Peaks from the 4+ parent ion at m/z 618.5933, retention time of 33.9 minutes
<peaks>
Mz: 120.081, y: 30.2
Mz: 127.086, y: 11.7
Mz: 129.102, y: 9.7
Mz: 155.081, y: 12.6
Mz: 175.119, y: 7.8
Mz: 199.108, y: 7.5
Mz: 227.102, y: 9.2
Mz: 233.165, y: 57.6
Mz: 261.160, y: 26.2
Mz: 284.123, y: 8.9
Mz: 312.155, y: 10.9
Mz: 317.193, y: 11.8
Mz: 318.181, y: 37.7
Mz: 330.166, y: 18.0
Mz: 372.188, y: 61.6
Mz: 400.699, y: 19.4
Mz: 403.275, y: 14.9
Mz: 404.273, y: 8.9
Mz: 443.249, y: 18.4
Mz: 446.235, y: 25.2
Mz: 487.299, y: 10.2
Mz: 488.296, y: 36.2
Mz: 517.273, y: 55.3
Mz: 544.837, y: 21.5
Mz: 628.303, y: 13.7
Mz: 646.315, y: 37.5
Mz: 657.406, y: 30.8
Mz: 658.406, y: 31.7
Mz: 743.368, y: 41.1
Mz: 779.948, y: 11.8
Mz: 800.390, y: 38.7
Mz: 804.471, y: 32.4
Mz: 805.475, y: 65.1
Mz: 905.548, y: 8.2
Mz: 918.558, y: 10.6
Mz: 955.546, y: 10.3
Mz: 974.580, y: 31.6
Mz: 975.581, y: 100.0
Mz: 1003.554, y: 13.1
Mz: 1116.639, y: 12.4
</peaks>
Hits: {"LSELLGKDVKFVSAAIGPEAEAAR": "90%"}
Modifications: none; Elemental formula: C110H183N29O35; Monoisotopic mass: 2470.3431 Da; Cleavages seen: 11 of 23; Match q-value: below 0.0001; From protein: Phosphoglycerate kinase (pgk, B2UKW8); Protein's organism: Akkermansia muciniphila; Order not shown by the fragments: L1-E3, L5-V9, K10-A15
Annotated peaks:
* 175.12 = y1
* 317.19 = y3
* 446.24 = y4
* 517.27 = y5
* 646.32 = y6
* 743.37 = y7
* 372.19 = y7²⁺
* 800.39 = y8
* 400.70 = y8²⁺
* 330.17 = b3
* 443.25 = b4
* 955.55 = b9
* 779.95 = b15²⁺
* 628.30 = y6-H2O
* 312.16 = b3-H2O
* 127.09 = int GP-CO
* 155.08 = int GP
* 199.11 = int PE-CO
* 227.10 = int PE
* 284.12 = int GPE
* 120.08 = immonium F
Likely co-fragmented peptide: FLGLFGIRPSK (2+, m/z 617.87): b2 261.16, b3 318.18, y4 487.30, y6 657.41, y7 804.47, y9 974.58

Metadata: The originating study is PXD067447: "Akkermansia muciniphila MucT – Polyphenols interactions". The material is from Akkermansia muciniphila ATCC BAA-835. Sample conditions: strain: MucT (ATCC BAA-835); material: cells; medium: basal medium; treatment: vehicle control; time: 21 h. For digestion, trypsin was used. The instrument in this experiment was Orbitrap Exploris 480; ions were fragmented by HCD.